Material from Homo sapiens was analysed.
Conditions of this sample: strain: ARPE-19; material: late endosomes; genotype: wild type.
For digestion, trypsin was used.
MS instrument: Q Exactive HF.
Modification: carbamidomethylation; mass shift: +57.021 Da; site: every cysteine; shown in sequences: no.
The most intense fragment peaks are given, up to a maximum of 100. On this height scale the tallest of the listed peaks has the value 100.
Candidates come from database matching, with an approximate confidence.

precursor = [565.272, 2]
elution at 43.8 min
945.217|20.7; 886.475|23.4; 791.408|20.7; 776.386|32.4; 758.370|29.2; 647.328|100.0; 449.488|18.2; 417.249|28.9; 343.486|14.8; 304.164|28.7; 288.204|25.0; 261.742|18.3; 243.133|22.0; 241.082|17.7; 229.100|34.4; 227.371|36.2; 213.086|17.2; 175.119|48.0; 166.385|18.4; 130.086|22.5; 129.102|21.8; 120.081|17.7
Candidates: {"(-17.03)-QELETELER": 0.99}
Modified residues: cyclisation to pyroglutamate on the N-terminus | Formula: C47H76N12O20 | Calculated mass: 1128.5299 Da | Bond coverage: 6 of 8
Identified fragments: 175.119: y_1, 304.164: y_2, 417.249: y_3, 647.328: y_5, 776.386: y_6, 241.082: b_2, 758.370: y_6-H2O, 213.086: a_2